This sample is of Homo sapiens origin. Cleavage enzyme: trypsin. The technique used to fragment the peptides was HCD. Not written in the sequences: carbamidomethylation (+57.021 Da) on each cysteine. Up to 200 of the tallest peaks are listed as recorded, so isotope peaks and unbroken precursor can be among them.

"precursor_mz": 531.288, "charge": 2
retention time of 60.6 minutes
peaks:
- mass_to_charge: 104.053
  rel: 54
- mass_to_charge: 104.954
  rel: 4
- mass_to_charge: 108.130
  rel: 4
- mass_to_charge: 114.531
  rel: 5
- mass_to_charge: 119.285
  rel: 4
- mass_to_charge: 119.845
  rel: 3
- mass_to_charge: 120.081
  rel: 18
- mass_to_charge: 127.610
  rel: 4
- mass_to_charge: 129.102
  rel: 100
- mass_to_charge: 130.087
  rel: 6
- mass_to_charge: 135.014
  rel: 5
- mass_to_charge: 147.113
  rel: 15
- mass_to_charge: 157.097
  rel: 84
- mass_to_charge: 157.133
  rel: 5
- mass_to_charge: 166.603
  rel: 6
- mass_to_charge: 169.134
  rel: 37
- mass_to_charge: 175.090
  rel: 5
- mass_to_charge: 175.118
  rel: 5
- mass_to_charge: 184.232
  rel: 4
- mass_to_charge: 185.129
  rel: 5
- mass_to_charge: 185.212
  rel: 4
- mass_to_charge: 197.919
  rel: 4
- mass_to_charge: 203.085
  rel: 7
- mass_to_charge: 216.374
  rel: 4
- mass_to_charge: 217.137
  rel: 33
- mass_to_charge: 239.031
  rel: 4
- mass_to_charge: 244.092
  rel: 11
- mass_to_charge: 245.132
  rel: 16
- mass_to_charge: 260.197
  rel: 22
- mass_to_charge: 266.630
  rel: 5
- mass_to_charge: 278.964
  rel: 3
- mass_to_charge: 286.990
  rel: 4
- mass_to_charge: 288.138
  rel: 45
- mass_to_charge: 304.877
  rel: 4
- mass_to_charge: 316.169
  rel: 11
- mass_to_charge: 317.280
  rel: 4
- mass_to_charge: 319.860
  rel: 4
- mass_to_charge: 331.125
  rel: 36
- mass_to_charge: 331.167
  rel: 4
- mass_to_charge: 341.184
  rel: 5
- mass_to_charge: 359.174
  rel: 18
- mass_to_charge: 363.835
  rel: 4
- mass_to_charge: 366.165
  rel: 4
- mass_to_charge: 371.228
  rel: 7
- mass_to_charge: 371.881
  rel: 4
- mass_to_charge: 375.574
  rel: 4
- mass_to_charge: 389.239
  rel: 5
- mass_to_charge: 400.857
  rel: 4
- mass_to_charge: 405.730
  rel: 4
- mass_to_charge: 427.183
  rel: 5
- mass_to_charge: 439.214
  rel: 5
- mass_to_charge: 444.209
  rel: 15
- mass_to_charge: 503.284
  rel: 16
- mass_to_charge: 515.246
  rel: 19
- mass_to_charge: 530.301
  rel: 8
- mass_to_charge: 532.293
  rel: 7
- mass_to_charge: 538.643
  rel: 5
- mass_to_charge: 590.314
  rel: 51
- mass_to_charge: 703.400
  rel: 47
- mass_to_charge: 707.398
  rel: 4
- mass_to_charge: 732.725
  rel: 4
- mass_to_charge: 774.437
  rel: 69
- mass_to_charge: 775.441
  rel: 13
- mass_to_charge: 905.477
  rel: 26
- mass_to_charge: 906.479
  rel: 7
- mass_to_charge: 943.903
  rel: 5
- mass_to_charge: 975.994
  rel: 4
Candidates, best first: {"[Carbamyl]-LMALSNEIK": "almost certain"}
Modifications: carbamylation on the N-terminus
Formula: C45H80N12O15S
Bond coverage: 8 of 8
Taxon: Homo sapiens
Residues whose order the peaks leave open: none
Annotated peaks:
mz,ion
129.102,a1
157.097,b1
774.437,y7
104.053,immonium M
590.314,y5
703.400,y6
288.138,b2
331.125,internal SNE
905.477,y8
260.197,y2
359.174,b3
503.284,y4
444.209,internal LSNE
147.113,y1
775.441,y7 isotope
244.092,internal NE
316.169,internal MAL
371.228,y3-H2O
203.085,internal MA
906.479,y8 isotope
130.087,y1-NH3
389.239,y3
157.133,internal AL-CO
175.090,internal MA-CO
185.129,internal AL